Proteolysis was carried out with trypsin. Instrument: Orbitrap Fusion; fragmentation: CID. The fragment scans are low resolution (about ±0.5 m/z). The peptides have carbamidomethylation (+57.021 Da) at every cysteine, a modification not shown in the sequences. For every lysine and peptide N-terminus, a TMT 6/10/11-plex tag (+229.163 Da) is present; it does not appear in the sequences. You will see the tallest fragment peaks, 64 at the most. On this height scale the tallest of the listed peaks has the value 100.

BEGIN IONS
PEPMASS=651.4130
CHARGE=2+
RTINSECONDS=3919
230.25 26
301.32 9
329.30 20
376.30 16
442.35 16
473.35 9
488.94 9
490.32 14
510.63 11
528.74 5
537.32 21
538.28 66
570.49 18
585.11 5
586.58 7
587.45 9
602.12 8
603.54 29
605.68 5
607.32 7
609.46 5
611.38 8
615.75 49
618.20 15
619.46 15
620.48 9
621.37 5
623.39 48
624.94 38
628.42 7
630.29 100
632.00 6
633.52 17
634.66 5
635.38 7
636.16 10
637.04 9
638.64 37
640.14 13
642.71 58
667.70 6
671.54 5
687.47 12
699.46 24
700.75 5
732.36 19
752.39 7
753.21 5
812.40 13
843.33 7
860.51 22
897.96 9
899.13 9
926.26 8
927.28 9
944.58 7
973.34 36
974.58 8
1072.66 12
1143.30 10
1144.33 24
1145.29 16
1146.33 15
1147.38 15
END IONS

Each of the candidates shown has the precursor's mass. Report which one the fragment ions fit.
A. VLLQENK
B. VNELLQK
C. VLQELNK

Answer: C
The matched b and y ions number 9 for A, 4 for B and 12 for C.

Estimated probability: 0.99
Peak annotations: {"376.30": "y(1)", "490.32": "y(2)", "603.54": "y(3)", "732.36": "y(4)", "860.51": "y(5)", "329.30": "b(1)", "442.35": "b(2)", "570.49": "b(3)", "699.46": "b(4)", "812.40": "b(5)", "473.35": "y(2)-NH3", "301.32": "a(1)", "671.54": "a(4)", "642.71": "precursor-H2O²⁺"}